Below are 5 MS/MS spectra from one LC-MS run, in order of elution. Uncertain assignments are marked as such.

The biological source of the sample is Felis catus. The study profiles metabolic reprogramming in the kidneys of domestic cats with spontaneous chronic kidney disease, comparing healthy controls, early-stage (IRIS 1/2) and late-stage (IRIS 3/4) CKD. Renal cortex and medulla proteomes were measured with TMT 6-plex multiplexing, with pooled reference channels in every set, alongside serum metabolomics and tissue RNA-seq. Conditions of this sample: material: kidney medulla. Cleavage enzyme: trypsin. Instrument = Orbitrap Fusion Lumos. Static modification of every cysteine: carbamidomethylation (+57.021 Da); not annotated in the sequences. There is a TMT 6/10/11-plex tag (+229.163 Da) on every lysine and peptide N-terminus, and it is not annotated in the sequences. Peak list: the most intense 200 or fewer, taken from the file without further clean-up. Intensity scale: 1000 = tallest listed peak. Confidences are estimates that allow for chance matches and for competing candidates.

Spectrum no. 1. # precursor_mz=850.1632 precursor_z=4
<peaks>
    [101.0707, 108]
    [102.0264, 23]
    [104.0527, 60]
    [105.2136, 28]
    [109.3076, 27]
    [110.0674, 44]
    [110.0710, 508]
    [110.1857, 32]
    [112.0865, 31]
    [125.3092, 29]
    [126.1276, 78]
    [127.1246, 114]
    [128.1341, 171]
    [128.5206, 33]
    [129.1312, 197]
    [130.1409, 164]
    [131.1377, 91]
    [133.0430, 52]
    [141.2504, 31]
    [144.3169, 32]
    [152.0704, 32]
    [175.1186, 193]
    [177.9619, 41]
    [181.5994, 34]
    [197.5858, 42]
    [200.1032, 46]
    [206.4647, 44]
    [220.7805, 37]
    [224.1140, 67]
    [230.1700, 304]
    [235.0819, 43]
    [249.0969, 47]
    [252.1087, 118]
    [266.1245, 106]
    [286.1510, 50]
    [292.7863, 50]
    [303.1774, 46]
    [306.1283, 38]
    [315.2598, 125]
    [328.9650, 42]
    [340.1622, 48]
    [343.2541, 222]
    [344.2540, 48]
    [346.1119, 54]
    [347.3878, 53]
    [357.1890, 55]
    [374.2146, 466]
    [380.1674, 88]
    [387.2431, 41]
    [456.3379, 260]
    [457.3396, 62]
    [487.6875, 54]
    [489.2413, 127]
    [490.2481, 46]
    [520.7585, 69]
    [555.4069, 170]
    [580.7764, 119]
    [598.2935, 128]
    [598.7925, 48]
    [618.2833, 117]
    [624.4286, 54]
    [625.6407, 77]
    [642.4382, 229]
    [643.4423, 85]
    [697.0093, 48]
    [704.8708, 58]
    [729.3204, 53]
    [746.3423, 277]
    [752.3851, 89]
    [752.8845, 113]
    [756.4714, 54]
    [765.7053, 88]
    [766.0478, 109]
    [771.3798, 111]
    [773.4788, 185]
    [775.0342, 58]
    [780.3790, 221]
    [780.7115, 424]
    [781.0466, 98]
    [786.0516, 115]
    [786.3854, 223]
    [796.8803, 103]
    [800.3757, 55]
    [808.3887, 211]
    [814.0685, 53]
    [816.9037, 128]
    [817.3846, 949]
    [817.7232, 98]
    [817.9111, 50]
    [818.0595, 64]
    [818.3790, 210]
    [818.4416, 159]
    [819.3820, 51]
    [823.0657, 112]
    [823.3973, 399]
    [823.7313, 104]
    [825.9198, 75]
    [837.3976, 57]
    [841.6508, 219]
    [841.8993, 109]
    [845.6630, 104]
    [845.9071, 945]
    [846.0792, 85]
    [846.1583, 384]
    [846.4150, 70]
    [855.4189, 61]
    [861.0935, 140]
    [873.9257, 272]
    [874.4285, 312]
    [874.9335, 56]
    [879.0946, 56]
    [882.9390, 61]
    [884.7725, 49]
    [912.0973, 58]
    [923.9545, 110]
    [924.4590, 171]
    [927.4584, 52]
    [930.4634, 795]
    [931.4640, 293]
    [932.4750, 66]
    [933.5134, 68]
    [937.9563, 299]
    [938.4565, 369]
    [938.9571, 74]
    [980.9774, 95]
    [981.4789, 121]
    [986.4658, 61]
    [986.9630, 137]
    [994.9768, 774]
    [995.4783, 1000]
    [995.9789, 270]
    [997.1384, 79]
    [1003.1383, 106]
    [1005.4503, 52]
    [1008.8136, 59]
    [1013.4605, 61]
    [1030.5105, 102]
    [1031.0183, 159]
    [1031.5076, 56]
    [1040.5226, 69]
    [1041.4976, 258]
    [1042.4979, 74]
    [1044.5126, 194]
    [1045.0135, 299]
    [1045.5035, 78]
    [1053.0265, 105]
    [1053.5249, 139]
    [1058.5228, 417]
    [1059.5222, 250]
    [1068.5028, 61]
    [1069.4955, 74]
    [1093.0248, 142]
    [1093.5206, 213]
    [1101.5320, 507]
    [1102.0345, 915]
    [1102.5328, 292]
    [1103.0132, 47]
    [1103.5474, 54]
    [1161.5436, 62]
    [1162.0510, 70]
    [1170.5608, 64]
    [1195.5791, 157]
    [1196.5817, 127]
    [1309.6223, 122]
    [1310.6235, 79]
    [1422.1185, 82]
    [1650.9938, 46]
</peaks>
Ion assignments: none
Best hit: unassigned
Some peaks fit a peptide that may have been co-isolated: LLVSMCQGNRDENQNVNHQLAQEDAQR, 4+, precursor 849.91. Ions: 175.1186 -> y(1); 303.1774 -> y(2); 374.2146 -> y(3); 456.3379 -> b(2); 489.2413 -> y(4); 555.4069 -> b(3); 618.2833 -> y(5); 642.4382 -> b(4); 746.3423 -> y(6); 773.4788 -> b(5); 817.3846 -> y(7); 930.4634 -> y(8); 933.5134 -> b(6); 1058.5228 -> y(9); 1195.5791 -> y(10); 1309.6223 -> y(11)

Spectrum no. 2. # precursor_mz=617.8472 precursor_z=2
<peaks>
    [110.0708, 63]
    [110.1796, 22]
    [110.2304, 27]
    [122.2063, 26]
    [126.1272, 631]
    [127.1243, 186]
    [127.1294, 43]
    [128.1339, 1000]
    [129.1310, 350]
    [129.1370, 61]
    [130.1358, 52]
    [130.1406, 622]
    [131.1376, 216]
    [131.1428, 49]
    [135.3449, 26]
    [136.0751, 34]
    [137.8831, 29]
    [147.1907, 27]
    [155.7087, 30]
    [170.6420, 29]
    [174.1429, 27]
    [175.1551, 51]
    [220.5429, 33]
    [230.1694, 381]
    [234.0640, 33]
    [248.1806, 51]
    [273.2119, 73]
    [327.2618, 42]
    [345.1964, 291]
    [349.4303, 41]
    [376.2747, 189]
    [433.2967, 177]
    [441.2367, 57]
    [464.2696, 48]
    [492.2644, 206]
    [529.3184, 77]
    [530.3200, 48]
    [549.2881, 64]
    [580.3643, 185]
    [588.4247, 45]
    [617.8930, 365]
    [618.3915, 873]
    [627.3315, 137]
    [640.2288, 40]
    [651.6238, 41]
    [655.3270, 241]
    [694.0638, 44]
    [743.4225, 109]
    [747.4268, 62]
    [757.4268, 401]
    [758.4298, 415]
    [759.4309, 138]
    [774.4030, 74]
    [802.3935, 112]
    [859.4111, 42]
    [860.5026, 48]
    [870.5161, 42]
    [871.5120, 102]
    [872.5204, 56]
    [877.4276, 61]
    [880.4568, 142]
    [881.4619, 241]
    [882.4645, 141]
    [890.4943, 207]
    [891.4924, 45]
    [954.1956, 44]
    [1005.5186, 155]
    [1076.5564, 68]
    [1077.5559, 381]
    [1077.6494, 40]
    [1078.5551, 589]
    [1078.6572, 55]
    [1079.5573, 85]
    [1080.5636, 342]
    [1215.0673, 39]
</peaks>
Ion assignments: none
Best hit: unassigned

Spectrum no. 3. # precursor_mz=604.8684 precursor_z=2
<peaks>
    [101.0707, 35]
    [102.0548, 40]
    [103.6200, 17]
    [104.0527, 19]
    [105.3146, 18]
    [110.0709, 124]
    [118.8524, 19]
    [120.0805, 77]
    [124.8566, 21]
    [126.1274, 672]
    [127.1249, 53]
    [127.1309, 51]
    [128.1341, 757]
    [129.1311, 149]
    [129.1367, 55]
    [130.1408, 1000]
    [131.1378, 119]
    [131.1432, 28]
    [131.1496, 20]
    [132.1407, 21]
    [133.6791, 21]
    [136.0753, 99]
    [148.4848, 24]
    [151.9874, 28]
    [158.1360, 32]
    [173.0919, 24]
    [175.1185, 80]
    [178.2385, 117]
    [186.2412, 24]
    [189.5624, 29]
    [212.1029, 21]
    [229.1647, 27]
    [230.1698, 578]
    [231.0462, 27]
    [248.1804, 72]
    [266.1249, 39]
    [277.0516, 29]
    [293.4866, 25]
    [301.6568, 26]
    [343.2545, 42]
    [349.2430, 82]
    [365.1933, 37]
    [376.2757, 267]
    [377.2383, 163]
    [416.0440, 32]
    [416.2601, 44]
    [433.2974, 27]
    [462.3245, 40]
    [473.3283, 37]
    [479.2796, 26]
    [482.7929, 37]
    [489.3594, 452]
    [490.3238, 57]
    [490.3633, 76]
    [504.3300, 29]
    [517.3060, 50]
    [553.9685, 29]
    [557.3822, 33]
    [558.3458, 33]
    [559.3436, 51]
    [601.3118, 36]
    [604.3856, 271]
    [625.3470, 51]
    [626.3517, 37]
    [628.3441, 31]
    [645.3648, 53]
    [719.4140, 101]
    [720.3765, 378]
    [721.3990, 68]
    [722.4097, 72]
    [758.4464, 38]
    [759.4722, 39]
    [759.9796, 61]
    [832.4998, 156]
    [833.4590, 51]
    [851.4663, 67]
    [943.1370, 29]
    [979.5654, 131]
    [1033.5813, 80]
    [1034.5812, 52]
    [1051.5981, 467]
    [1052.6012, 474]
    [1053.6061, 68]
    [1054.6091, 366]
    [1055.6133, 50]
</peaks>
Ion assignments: none
Best hit: none found

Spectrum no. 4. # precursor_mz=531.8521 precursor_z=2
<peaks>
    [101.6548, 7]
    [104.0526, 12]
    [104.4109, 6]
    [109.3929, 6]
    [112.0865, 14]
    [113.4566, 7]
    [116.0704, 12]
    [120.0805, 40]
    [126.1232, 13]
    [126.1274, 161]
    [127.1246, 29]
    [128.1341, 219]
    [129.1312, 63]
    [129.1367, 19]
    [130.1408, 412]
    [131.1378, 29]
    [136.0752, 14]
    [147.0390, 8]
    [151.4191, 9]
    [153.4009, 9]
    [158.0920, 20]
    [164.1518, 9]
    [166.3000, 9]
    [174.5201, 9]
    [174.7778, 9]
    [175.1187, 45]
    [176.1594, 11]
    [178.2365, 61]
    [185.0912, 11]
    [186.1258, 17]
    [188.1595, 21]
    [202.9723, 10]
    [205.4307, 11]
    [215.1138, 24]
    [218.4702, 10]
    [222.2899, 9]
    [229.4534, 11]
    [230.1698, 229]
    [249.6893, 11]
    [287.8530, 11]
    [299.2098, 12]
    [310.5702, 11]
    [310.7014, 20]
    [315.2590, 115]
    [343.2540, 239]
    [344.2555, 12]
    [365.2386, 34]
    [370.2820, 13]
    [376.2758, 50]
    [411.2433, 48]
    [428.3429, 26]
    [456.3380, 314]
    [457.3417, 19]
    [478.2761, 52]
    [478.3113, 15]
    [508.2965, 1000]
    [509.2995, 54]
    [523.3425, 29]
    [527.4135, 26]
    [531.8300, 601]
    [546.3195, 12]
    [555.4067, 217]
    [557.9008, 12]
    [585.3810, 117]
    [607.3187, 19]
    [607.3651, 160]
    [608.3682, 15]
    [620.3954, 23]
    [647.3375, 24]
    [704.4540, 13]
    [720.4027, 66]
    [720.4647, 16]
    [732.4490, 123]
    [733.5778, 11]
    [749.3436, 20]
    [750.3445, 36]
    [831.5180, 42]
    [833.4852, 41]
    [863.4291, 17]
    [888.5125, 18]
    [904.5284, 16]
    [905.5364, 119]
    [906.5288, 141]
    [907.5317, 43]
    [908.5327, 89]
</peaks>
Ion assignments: none
Best hit: none found
Some peaks fit a peptide that may have been co-isolated: ILEFVGR, 2+, precursor 531.83. Ions: 175.1187 -> y(1); 456.3380 -> b(2); 478.2761 -> y(4); 585.3810 -> b(3); 607.3187 -> y(5); 720.4027 -> y(6); 732.4490 -> b(4); 831.5180 -> b(5)

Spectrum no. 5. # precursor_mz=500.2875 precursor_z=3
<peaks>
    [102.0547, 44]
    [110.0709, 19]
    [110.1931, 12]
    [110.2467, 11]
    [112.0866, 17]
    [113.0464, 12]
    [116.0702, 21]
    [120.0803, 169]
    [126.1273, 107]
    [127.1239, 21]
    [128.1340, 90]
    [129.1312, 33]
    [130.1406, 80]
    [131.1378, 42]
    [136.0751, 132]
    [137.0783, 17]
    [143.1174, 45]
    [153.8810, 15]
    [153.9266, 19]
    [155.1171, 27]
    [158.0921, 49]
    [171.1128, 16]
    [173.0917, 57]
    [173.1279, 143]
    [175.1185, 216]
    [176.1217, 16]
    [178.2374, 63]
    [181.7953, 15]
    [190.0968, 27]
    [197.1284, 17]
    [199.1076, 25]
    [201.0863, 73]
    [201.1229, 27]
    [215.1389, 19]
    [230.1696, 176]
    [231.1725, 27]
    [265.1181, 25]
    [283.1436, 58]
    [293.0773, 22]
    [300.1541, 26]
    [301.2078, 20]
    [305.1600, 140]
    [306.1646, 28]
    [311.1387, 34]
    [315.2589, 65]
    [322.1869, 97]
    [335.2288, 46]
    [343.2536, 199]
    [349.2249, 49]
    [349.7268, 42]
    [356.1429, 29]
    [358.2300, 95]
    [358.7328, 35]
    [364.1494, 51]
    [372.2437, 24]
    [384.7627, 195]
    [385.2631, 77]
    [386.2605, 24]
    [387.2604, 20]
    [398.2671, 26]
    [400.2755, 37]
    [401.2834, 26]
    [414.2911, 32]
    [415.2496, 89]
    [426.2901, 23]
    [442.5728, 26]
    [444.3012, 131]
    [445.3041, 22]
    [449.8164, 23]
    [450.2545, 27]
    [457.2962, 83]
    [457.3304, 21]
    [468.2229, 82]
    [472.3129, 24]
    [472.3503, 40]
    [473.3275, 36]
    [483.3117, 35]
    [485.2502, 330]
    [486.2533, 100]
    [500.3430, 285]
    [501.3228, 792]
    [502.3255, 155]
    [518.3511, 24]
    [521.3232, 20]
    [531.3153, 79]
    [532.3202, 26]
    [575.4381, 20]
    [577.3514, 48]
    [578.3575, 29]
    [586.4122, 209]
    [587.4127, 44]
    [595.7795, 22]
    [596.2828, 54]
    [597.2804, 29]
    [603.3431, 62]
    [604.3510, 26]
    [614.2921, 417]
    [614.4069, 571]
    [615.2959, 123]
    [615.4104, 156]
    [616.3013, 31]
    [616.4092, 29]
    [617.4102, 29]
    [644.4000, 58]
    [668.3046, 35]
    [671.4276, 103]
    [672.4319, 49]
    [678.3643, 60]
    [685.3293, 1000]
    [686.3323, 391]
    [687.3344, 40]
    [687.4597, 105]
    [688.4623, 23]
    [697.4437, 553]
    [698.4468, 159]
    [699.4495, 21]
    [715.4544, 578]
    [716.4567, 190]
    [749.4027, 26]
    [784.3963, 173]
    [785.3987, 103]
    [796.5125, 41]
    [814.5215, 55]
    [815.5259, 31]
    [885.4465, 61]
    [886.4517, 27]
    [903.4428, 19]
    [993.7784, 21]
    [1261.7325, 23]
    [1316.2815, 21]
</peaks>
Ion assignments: none
Best hit: no confident match